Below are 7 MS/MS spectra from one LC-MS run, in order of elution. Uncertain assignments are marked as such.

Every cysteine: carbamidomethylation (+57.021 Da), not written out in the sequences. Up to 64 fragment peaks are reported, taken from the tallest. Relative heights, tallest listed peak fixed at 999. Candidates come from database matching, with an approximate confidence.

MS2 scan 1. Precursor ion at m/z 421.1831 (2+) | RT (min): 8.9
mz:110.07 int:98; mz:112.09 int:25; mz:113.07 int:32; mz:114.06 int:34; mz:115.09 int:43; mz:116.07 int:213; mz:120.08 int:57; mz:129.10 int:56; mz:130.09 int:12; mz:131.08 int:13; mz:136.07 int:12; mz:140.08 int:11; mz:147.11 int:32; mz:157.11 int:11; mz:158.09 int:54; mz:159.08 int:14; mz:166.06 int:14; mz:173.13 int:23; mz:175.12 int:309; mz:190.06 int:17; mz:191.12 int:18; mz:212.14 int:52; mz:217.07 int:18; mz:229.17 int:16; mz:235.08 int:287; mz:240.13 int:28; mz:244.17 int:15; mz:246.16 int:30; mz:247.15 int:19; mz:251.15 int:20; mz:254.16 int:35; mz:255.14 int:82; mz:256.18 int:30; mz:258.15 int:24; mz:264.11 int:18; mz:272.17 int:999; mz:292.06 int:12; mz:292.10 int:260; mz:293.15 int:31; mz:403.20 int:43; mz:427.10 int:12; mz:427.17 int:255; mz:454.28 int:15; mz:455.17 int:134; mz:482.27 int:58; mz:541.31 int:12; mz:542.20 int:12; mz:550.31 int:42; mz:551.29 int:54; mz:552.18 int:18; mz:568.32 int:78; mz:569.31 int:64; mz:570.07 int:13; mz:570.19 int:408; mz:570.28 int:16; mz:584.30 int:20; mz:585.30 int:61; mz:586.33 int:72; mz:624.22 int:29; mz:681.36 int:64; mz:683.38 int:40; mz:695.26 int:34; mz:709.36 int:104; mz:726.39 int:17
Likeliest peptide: HN[-17.0265]GYDPR
Probability: 0.60
Peak annotations:
mz:110.07 int:98 (imm H); mz:112.09 int:25 (imm R-NH3); mz:113.07 int:32 (none); mz:114.06 int:34 (none); mz:115.09 int:43 (none); mz:116.07 int:213 (none); mz:120.08 int:57 (none); mz:129.10 int:56 (none); mz:130.09 int:12 (none); mz:131.08 int:13 (none); mz:136.07 int:12 (imm Y); mz:140.08 int:11 (none); mz:147.11 int:32 (none); mz:157.11 int:11 (y1-H2O); mz:158.09 int:54 (y1-NH3); mz:159.08 int:14 (none); mz:166.06 int:14 (none); mz:173.13 int:23 (none); mz:175.12 int:309 (y1); mz:190.06 int:17 (none); mz:191.12 int:18 (none); mz:212.14 int:52 (none); mz:217.07 int:18 (b2-H2O); mz:229.17 int:16 (none); mz:235.08 int:287 (b2); mz:240.13 int:28 (none); mz:244.17 int:15 (none); mz:246.16 int:30 (none); mz:247.15 int:19 (none); mz:251.15 int:20 (none); mz:254.16 int:35 (y2-H2O); mz:255.14 int:82 (y2-NH3); mz:256.18 int:30 (none); mz:258.15 int:24 (none); mz:264.11 int:18 (a3); mz:272.17 int:999 (y2); mz:292.06 int:12 (none); mz:292.10 int:260 (b3); mz:293.15 int:31 (none); mz:403.20 int:43 (none); mz:427.10 int:12 (none); mz:427.17 int:255 (a4); mz:454.28 int:15 (none); mz:455.17 int:134 (b4); mz:482.27 int:58 (none); mz:541.31 int:12 (none); mz:542.20 int:12 (a5); mz:550.31 int:42 (none); mz:551.29 int:54 (none); mz:552.18 int:18 (b5-H2O); mz:568.32 int:78 (none); mz:569.31 int:64 (none); mz:570.07 int:13 (none); mz:570.19 int:408 (b5); mz:570.28 int:16 (none); mz:584.30 int:20 (none); mz:585.30 int:61 (none); mz:586.33 int:72 (none); mz:624.22 int:29 (none); mz:681.36 int:64 (none); mz:683.38 int:40 (none); mz:695.26 int:34 (none); mz:709.36 int:104 (none); mz:726.39 int:17 (none)

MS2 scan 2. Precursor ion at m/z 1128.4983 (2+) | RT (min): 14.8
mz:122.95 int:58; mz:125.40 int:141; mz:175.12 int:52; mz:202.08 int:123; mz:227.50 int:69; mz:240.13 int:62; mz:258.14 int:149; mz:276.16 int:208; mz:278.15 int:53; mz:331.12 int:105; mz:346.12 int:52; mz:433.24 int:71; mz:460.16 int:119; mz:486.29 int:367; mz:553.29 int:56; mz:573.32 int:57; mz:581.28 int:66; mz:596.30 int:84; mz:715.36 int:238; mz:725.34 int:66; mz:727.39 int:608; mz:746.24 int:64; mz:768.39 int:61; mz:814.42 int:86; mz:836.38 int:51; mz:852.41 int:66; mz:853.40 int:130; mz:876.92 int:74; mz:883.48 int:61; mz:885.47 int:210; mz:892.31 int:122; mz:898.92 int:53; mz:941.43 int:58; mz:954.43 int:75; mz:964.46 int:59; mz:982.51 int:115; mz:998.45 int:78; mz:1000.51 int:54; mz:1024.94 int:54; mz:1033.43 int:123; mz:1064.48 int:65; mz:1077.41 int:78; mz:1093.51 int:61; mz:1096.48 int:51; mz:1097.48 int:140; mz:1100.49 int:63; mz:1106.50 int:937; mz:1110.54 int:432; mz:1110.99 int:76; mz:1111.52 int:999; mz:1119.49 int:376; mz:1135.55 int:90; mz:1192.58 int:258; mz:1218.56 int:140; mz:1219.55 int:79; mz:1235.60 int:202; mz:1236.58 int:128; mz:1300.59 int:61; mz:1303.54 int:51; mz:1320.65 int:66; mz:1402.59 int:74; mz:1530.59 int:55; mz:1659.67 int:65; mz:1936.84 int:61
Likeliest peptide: SNEESSEEKGPEVQ[+0.9840]EYREK via the M+1 peak
Probability: 0.75
Peak annotations:
mz:122.95 int:58 (none); mz:125.40 int:141 (none); mz:175.12 int:52 (none); mz:202.08 int:123 (b2); mz:227.50 int:69 (none); mz:240.13 int:62 (none); mz:258.14 int:149 (y2-H2O); mz:276.16 int:208 (y2); mz:278.15 int:53 (none); mz:331.12 int:105 (b3); mz:346.12 int:52 (int. EES); mz:433.24 int:71 (none); mz:460.16 int:119 (b4); mz:486.29 int:367 (none); mz:553.29 int:56 (none); mz:573.32 int:57 (none); mz:581.28 int:66 (none); mz:596.30 int:84 (none); mz:715.36 int:238 (none); mz:725.34 int:66 (none); mz:727.39 int:608 (none); mz:746.24 int:64 (b7-NH3); mz:768.39 int:61 (none); mz:814.42 int:86 (none); mz:836.38 int:51 (y6-NH3); mz:852.41 int:66 (none); mz:853.40 int:130 (y6); mz:876.92 int:74 (none); mz:883.48 int:61 (none); mz:885.47 int:210 (none); mz:892.31 int:122 (b8); mz:898.92 int:53 (none); mz:941.43 int:58 (none); mz:954.43 int:75 (y16-NH3^2); mz:964.46 int:59 (none); mz:982.51 int:115 (none); mz:998.45 int:78 (none); mz:1000.51 int:54 (none); mz:1024.94 int:54 (none); mz:1033.43 int:123 (none); mz:1064.48 int:65 (y8-NH3); mz:1077.41 int:78 (none); mz:1093.51 int:61 (none); mz:1096.48 int:51 (none); mz:1097.48 int:140 (none); mz:1100.49 int:63 (none); mz:1106.50 int:937 (none); mz:1110.54 int:432 (none); mz:1110.99 int:76 (none); mz:1111.52 int:999 (none); mz:1119.49 int:376 (precursor-NH3^2); mz:1135.55 int:90 (none); mz:1192.58 int:258 (none); mz:1218.56 int:140 (y10-NH3); mz:1219.55 int:79 (none); mz:1235.60 int:202 (y10); mz:1236.58 int:128 (none); mz:1300.59 int:61 (none); mz:1303.54 int:51 (b12); mz:1320.65 int:66 (none); mz:1402.59 int:74 (b13); mz:1530.59 int:55 (none); mz:1659.67 int:65 (none); mz:1936.84 int:61 (none)

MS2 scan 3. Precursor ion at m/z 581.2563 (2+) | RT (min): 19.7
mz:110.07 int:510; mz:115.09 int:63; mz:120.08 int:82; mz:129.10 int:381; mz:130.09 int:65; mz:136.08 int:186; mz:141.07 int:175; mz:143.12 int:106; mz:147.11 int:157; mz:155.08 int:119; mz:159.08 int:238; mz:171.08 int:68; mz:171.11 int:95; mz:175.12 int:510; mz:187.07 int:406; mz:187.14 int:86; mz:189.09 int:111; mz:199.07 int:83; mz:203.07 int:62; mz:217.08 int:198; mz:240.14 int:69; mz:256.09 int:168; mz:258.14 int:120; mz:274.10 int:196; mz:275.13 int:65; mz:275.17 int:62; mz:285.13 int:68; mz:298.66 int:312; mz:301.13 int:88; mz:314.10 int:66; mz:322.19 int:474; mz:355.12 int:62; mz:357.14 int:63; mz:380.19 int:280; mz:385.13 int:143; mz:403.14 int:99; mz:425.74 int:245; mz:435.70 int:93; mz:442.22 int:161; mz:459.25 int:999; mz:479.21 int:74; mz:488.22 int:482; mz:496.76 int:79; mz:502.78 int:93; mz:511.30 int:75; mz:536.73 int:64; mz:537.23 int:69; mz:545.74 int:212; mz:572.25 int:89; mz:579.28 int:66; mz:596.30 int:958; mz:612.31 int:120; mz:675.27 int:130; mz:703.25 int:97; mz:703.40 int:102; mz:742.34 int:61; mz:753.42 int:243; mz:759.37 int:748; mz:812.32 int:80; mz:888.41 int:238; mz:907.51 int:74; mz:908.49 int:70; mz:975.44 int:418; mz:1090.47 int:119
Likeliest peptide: ADSEYHHFR
Probability: 0.99
Monoisotopic mass: 1160.4999 Da
Mass error: -1.6 ppm
Backbone bonds with an ion: 8 of 8
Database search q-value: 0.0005
Termini: one end was not made by the enzyme
Peak annotations:
mz:110.07 int:510 (imm H); mz:115.09 int:63 (none); mz:120.08 int:82 (imm F); mz:129.10 int:381 (none); mz:130.09 int:65 (none); mz:136.08 int:186 (imm Y); mz:141.07 int:175 (none); mz:143.12 int:106 (none); mz:147.11 int:157 (none); mz:155.08 int:119 (none); mz:159.08 int:238 (a2); mz:171.08 int:68 (none); mz:171.11 int:95 (none); mz:175.12 int:510 (y1); mz:187.07 int:406 (b2); mz:187.14 int:86 (none); mz:189.09 int:111 (int. SE-CO); mz:199.07 int:83 (int. SE-H2O); mz:203.07 int:62 (int. DS); mz:217.08 int:198 (int. SE); mz:240.14 int:69 (none); mz:256.09 int:168 (b3-H2O); mz:258.14 int:120 (none); mz:274.10 int:196 (b3); mz:275.13 int:65 (int. HH); mz:275.17 int:62 (none); mz:285.13 int:68 (int. HF); mz:298.66 int:312 (y4^2); mz:301.13 int:88 (int. YH); mz:314.10 int:66 (none); mz:322.19 int:474 (y2); mz:355.12 int:62 (none); mz:357.14 int:63 (none); mz:380.19 int:280 (y5^2); mz:385.13 int:143 (b4-H2O); mz:403.14 int:99 (b4); mz:425.74 int:245 (none); mz:435.70 int:93 (y6-H2O^2); mz:442.22 int:161 (y3-NH3); mz:459.25 int:999 (y3); mz:479.21 int:74 (none); mz:488.22 int:482 (y7^2); mz:496.76 int:79 (none); mz:502.78 int:93 (none); mz:511.30 int:75 (none); mz:536.73 int:64 (y8-H2O^2); mz:537.23 int:69 (y8-NH3^2); mz:545.74 int:212 (y8^2); mz:572.25 int:89 (precursor-H2O^2); mz:579.28 int:66 (y4-NH3); mz:596.30 int:958 (y4); mz:612.31 int:120 (none); mz:675.27 int:130 (none); mz:703.25 int:97 (none); mz:703.40 int:102 (none); mz:742.34 int:61 (y5-NH3); mz:753.42 int:243 (none); mz:759.37 int:748 (y5); mz:812.32 int:80 (none); mz:888.41 int:238 (y6); mz:907.51 int:74 (none); mz:908.49 int:70 (none); mz:975.44 int:418 (y7); mz:1090.47 int:119 (y8)

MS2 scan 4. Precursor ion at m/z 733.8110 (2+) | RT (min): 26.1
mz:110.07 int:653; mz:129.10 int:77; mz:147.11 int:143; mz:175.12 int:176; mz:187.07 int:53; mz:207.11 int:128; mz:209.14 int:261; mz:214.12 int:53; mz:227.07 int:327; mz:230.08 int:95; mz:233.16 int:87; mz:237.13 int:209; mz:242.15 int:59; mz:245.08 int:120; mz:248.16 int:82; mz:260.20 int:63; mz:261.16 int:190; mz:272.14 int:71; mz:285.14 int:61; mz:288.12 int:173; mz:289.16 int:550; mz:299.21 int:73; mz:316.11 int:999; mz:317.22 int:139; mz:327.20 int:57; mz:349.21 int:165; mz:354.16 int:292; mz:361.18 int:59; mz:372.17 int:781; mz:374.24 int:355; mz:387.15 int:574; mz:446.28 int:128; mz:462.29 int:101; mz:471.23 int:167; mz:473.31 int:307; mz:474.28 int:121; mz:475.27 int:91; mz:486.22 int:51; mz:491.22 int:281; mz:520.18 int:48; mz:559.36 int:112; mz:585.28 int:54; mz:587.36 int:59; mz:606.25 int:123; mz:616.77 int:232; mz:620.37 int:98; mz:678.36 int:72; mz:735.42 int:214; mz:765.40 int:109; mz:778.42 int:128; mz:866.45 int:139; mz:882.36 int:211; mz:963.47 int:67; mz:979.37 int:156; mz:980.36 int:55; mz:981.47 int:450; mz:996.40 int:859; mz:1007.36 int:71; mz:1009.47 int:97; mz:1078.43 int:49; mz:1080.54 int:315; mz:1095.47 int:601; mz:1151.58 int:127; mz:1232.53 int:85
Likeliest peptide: SFHVNFEDSDNR
Probability: 0.90
Monoisotopic mass: 1465.6222 Da
Mass error: -10.1 ppm
Backbone bonds with an ion: 8 of 11
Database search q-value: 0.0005
Termini: one end was not made by the enzyme
Peak annotations:
mz:110.07 int:653 (imm H); mz:129.10 int:77 (none); mz:147.11 int:143 (none); mz:175.12 int:176 (y1); mz:187.07 int:53 (none); mz:207.11 int:128 (a2); mz:209.14 int:261 (int. HV-CO); mz:214.12 int:53 (int. VN); mz:227.07 int:327 (int. ED-H2O); mz:230.08 int:95 (int. DN); mz:233.16 int:87 (none); mz:237.13 int:209 (int. HV); mz:242.15 int:59 (none); mz:245.08 int:120 (int. ED); mz:248.16 int:82 (none); mz:260.20 int:63 (none); mz:261.16 int:190 (none); mz:272.14 int:71 (y2-NH3); mz:285.14 int:61 (int. FH); mz:288.12 int:173 (none); mz:289.16 int:550 (y2); mz:299.21 int:73 (none); mz:316.11 int:999 (none); mz:317.22 int:139 (none); mz:327.20 int:57 (none); mz:349.21 int:165 (none); mz:354.16 int:292 (b3-H2O); mz:361.18 int:59 (int. VNF); mz:372.17 int:781 (b3); mz:374.24 int:355 (none); mz:387.15 int:574 (none); mz:446.28 int:128 (none); mz:462.29 int:101 (none); mz:471.23 int:167 (b4); mz:473.31 int:307 (none); mz:474.28 int:121 (none); mz:475.27 int:91 (none); mz:486.22 int:51 (none); mz:491.22 int:281 (y4); mz:520.18 int:48 (none); mz:559.36 int:112 (none); mz:585.28 int:54 (b5); mz:587.36 int:59 (none); mz:606.25 int:123 (y5); mz:616.77 int:232 (y10^2); mz:620.37 int:98 (none); mz:678.36 int:72 (none); mz:735.42 int:214 (none); mz:765.40 int:109 (none); mz:778.42 int:128 (none); mz:866.45 int:139 (none); mz:882.36 int:211 (y7); mz:963.47 int:67 (none); mz:979.37 int:156 (y8-NH3); mz:980.36 int:55 (none); mz:981.47 int:450 (none); mz:996.40 int:859 (y8); mz:1007.36 int:71 (none); mz:1009.47 int:97 (none); mz:1078.43 int:49 (y9-NH3); mz:1080.54 int:315 (none); mz:1095.47 int:601 (y9); mz:1151.58 int:127 (none); mz:1232.53 int:85 (y10)

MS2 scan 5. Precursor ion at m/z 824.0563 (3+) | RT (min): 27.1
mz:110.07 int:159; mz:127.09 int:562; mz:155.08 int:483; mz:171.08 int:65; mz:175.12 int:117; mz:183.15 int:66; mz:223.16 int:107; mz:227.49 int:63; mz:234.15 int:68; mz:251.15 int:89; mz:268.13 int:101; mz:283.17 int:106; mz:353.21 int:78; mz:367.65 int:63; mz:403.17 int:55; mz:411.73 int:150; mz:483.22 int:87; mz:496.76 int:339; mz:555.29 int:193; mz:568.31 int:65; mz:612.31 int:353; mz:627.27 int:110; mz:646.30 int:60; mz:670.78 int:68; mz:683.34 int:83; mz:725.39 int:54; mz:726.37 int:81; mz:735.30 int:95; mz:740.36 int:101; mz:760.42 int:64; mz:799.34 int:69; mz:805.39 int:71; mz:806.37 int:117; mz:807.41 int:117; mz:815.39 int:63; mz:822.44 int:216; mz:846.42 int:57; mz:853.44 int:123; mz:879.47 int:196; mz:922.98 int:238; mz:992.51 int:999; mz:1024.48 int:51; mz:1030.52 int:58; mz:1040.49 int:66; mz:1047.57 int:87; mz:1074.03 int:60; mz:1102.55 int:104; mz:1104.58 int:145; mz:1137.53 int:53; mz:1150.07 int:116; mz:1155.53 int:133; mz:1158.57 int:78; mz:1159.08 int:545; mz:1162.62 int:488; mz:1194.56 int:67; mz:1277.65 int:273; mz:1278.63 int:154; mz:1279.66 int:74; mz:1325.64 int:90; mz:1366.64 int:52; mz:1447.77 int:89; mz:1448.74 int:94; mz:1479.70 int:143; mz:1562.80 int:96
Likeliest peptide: unassigned

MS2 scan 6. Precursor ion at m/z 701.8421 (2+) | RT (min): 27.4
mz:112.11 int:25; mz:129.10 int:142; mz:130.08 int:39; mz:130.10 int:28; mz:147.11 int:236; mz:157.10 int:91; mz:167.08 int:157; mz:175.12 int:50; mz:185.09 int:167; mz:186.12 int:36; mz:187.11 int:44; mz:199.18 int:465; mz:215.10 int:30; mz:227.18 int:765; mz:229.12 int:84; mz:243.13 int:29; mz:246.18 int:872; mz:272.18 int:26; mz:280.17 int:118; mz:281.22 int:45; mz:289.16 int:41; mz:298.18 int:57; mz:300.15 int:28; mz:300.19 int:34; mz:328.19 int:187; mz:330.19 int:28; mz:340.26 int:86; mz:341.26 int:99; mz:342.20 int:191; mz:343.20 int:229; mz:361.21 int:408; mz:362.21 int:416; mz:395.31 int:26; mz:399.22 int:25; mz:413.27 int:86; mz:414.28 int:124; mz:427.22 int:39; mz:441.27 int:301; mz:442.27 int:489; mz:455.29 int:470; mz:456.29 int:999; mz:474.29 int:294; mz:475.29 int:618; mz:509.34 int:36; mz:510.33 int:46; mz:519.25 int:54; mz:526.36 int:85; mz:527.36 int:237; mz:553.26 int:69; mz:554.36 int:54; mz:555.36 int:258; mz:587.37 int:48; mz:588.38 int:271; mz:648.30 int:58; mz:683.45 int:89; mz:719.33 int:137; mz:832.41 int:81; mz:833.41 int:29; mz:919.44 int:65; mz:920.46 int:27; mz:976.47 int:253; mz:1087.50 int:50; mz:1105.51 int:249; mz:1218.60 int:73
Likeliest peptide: [+26.0157]-ASLEGSLAETENR
Probability: 0.75
Peak annotations:
mz:112.11 int:25 (none); mz:129.10 int:142 (none); mz:130.08 int:39 (none); mz:130.10 int:28 (none); mz:147.11 int:236 (none); mz:157.10 int:91 (a2); mz:167.08 int:157 (b2-H2O); mz:175.12 int:50 (y1); mz:185.09 int:167 (b2); mz:186.12 int:36 (none); mz:187.11 int:44 (none); mz:199.18 int:465 (none); mz:215.10 int:30 (none); mz:227.18 int:765 (none); mz:229.12 int:84 (none); mz:243.13 int:29 (none); mz:246.18 int:872 (none); mz:272.18 int:26 (none); mz:280.17 int:118 (b3-H2O); mz:281.22 int:45 (none); mz:289.16 int:41 (y2); mz:298.18 int:57 (b3); mz:300.15 int:28 (none); mz:300.19 int:34 (none); mz:328.19 int:187 (none); mz:330.19 int:28 (none); mz:340.26 int:86 (none); mz:341.26 int:99 (none); mz:342.20 int:191 (none); mz:343.20 int:229 (none); mz:361.21 int:408 (none); mz:362.21 int:416 (none); mz:395.31 int:26 (none); mz:399.22 int:25 (a4); mz:413.27 int:86 (none); mz:414.28 int:124 (none); mz:427.22 int:39 (b4); mz:441.27 int:301 (none); mz:442.27 int:489 (none); mz:455.29 int:470 (none); mz:456.29 int:999 (none); mz:474.29 int:294 (none); mz:475.29 int:618 (none); mz:509.34 int:36 (none); mz:510.33 int:46 (none); mz:519.25 int:54 (y4); mz:526.36 int:85 (none); mz:527.36 int:237 (none); mz:553.26 int:69 (y10^2); mz:554.36 int:54 (none); mz:555.36 int:258 (none); mz:587.37 int:48 (none); mz:588.38 int:271 (none); mz:648.30 int:58 (y5); mz:683.45 int:89 (none); mz:719.33 int:137 (y6); mz:832.41 int:81 (y7); mz:833.41 int:29 (none); mz:919.44 int:65 (y8); mz:920.46 int:27 (none); mz:976.47 int:253 (y9); mz:1087.50 int:50 (y10-H2O); mz:1105.51 int:249 (y10); mz:1218.60 int:73 (y11)

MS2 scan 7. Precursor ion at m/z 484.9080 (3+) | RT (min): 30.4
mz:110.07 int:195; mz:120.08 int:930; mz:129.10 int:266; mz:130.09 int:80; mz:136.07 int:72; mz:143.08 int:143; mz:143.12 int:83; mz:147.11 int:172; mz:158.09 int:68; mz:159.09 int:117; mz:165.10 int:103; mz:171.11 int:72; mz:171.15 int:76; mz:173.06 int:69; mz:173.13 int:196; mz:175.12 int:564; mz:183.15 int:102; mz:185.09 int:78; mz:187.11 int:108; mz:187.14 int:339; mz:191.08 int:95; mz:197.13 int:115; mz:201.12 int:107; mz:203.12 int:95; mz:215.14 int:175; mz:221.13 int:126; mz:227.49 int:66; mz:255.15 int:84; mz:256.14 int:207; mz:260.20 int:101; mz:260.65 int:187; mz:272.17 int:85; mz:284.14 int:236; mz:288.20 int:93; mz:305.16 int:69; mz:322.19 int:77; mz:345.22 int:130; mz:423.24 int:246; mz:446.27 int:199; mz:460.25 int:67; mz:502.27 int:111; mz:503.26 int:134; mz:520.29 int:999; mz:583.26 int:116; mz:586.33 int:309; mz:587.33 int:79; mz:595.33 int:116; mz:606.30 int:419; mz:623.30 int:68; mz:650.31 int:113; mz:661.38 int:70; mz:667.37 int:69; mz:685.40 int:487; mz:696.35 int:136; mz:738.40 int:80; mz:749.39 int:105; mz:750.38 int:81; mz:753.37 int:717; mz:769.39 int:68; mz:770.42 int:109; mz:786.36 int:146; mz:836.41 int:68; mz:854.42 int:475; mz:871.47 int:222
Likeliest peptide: VKDVN[+0.9840]DNFPTFR
Probability: 0.50
Other contenders: VKDVNDN[+0.9840]FPTFR (0.35)
Peak annotations for the leading candidate:
mz:110.07 int:195 (none); mz:120.08 int:930 (imm F); mz:129.10 int:266 (none); mz:130.09 int:80 (none); mz:136.07 int:72 (none); mz:143.08 int:143 (none); mz:143.12 int:83 (none); mz:147.11 int:172 (none); mz:158.09 int:68 (y1-NH3); mz:159.09 int:117 (none); mz:165.10 int:103 (none); mz:171.11 int:72 (none); mz:171.15 int:76 (none); mz:173.06 int:69 (none); mz:173.13 int:196 (none); mz:175.12 int:564 (y1); mz:183.15 int:102 (none); mz:185.09 int:78 (none); mz:187.11 int:108 (none); mz:187.14 int:339 (none); mz:191.08 int:95 (none); mz:197.13 int:115 (none); mz:201.12 int:107 (none); mz:203.12 int:95 (none); mz:215.14 int:175 (none); mz:221.13 int:126 (none); mz:227.49 int:66 (none); mz:255.15 int:84 (none); mz:256.14 int:207 (none); mz:260.20 int:101 (none); mz:260.65 int:187 (y4^2); mz:272.17 int:85 (none); mz:284.14 int:236 (none); mz:288.20 int:93 (none); mz:305.16 int:69 (y2-NH3); mz:322.19 int:77 (y2); mz:345.22 int:130 (none); mz:423.24 int:246 (y3); mz:446.27 int:199 (none); mz:460.25 int:67 (none); mz:502.27 int:111 (y4-H2O); mz:503.26 int:134 (y4-NH3); mz:520.29 int:999 (y4); mz:583.26 int:116 (none); mz:586.33 int:309 (none); mz:587.33 int:79 (none); mz:595.33 int:116 (none); mz:606.30 int:419 (none); mz:623.30 int:68 (none); mz:650.31 int:113 (none); mz:661.38 int:70 (none); mz:667.37 int:69 (y5); mz:685.40 int:487 (none); mz:696.35 int:136 (none); mz:738.40 int:80 (none); mz:749.39 int:105 (none); mz:750.38 int:81 (none); mz:753.37 int:717 (none); mz:769.39 int:68 (none); mz:770.42 int:109 (none); mz:786.36 int:146 (b7); mz:836.41 int:68 (none); mz:854.42 int:475 (none); mz:871.47 int:222 (none)

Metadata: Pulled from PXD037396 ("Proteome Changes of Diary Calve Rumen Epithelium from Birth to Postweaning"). The sample was prepared from Bos taurus. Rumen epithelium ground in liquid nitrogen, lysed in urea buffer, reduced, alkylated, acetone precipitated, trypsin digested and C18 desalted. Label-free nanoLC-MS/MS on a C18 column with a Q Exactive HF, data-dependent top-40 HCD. Conditions of this sample: strain: Holstein; material: rumen epithelium. Peptides were generated by digestion with trypsin. Acquisition: HCD on Q Exactive HF.